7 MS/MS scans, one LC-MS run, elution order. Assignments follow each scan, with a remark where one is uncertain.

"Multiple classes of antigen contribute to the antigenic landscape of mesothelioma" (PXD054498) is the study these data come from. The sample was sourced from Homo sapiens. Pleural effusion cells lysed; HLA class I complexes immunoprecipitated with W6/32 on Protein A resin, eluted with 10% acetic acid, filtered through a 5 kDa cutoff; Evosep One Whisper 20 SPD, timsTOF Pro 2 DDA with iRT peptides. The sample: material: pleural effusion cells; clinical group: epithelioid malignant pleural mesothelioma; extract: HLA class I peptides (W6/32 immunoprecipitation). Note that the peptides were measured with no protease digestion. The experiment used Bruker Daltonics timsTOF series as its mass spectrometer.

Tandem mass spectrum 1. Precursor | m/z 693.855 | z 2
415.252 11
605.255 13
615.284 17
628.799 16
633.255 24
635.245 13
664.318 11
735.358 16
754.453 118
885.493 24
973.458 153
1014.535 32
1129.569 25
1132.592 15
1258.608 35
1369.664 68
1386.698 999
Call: KEDEMPVGRNVL (confidence 0.90)
Modifications: none; Molecular formula: C58H99N17O20S; Monoisotopic mass: 1385.6973 Da; Share of listed intensity explained: 80%; Backbone bonds with an ion: 5 of 11; From protein: Receptor-type tyrosine-protein phosphatase F (PTPRF, P10586)
Fragment ions: a5 at 605.255, b5 at 633.255, y7 at 754.453, y8 at 885.493, y9 at 1014.535, y10 at 1129.569, y11 at 1258.608, parent at 1386.698

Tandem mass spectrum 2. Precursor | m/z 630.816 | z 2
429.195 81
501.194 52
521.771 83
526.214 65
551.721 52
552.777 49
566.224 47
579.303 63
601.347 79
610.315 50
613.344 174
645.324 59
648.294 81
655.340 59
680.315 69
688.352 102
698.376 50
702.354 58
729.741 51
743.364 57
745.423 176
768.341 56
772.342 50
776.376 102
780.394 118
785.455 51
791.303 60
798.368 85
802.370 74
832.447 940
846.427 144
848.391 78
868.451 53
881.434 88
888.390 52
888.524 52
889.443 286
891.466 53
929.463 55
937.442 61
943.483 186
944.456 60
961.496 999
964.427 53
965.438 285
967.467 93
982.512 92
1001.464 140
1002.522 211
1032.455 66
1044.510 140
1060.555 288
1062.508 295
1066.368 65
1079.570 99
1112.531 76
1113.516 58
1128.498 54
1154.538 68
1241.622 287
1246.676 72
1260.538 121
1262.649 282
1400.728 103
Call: AEVESDTRIQL (confidence 0.95)
Modifications: none; Molecular formula: C52H89N15O21; Monoisotopic mass: 1259.6357 Da; Share of listed intensity explained: 40%; Backbone bonds with an ion: 6 of 10; From protein: Receptor-type tyrosine-protein phosphatase F (PTPRF, P10586)
Fragment ions: b4 at 429.195, y9-H2O++ at 521.771, y5-NH3 at 613.344, y6 at 745.423, y7 at 832.447, b8 at 888.390, y8-H2O at 943.483, y8-NH3 at 944.456, y8 at 961.496, b9 at 1001.464, y9 at 1060.555, b10-NH3 at 1112.531, b10-NH3 iso1 at 1113.516

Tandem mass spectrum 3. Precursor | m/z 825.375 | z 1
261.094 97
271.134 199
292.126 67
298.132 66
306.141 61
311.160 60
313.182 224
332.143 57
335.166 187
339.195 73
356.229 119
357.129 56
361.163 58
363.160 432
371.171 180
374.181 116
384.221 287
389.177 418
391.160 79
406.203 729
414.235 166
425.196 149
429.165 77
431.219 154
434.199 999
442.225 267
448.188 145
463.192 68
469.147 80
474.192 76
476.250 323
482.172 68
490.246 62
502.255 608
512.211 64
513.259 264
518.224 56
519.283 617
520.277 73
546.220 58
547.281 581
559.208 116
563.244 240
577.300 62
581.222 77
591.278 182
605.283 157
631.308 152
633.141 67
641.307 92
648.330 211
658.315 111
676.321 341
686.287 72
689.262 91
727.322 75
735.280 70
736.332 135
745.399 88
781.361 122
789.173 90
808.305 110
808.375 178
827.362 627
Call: YAAGALEM (confidence 0.95)
Modifications: none; Molecular formula: C36H56N8O12S; Monoisotopic mass: 824.3738 Da; Share of listed intensity explained: 41%; Backbone bonds with an ion: 6 of 7; From protein: Trafficking protein particle complex subunit 8 (TRAPPC8, Q9Y2L5)
Fragment ions: internal AAGA at 271.134, b3 at 306.141, internal AGAL at 313.182, a4 at 335.166, b4 at 363.160, a5 at 406.203, b5 at 434.199, a6 at 519.283, b6 at 547.281, y6 at 591.278, a7 at 648.330, b7-H2O at 658.315, b7 at 676.321

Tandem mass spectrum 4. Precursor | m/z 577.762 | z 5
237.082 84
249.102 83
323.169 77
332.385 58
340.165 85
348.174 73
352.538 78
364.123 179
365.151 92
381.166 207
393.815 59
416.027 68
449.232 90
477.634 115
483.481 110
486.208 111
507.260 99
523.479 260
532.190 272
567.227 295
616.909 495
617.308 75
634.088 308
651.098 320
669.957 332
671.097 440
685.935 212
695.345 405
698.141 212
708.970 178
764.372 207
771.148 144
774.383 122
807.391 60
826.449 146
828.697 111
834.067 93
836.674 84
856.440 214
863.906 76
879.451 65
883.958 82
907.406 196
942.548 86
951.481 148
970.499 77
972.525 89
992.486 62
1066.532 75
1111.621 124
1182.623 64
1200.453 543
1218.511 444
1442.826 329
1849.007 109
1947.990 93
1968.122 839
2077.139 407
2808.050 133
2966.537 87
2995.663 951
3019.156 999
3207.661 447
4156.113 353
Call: not identified

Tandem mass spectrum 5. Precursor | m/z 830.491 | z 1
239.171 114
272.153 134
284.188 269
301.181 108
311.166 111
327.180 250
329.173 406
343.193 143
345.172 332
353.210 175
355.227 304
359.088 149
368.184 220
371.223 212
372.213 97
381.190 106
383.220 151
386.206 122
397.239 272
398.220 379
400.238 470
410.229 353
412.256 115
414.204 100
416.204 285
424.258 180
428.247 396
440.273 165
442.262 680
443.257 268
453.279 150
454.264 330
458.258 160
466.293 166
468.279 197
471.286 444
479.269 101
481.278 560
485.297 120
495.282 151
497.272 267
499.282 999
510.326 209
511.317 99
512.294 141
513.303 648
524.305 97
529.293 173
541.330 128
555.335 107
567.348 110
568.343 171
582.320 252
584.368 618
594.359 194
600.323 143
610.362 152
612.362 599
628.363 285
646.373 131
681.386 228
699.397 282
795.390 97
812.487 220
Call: LAVASGLSL (confidence 0.80); or GLLSALGSL (confidence 0.15)
Fragment ions (first sequence): b3 at 284.188, internal AVAS at 329.173, internal SGLS at 345.172, b4 at 355.227, y4-H2O at 371.223, b5-H2O at 424.258, b5 at 442.262, y5-H2O at 458.258, a6 at 471.286, b6-H2O at 481.278, b6 at 499.282, y6-H2O at 529.293, a7 at 584.368, b7-H2O at 594.359, b7 at 612.362, y7-H2O at 628.363, y7 at 646.373, b8-H2O at 681.386, b8 at 699.397, parent-H2O at 812.487

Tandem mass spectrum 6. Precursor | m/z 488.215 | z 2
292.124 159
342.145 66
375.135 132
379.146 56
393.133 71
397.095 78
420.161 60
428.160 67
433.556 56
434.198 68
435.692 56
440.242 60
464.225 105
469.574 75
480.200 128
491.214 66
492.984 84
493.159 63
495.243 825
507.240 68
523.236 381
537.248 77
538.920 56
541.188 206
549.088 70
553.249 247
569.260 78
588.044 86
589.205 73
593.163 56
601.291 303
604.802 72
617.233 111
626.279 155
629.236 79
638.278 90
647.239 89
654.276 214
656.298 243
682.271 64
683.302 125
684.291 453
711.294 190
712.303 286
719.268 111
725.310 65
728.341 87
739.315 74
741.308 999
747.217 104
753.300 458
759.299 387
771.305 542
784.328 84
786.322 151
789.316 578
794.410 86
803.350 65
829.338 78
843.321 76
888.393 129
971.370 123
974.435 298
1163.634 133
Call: unidentified

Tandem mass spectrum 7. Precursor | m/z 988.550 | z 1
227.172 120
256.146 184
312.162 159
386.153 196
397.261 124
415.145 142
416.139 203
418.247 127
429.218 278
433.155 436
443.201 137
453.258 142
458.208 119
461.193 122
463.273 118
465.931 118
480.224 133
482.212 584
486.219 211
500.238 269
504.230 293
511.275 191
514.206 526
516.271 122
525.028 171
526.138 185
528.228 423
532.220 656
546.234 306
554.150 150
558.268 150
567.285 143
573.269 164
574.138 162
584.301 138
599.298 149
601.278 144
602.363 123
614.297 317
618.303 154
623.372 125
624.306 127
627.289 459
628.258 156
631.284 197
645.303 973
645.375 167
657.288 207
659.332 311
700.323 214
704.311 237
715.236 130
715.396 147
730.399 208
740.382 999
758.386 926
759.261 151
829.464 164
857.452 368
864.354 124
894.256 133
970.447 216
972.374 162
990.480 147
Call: SEDTVLLVL (confidence 0.70); or SSEEVLLIV (confidence 0.20)
Fragment ions (first sequence): b4-H2O at 415.145, b4 at 433.155, a5 at 504.230, b5-H2O at 514.206, b5 at 532.220, b6-H2O at 627.289, b6 at 645.303, a7 at 730.399, b7-H2O at 740.382, b7 at 758.386, a8 at 829.464, b8 at 857.452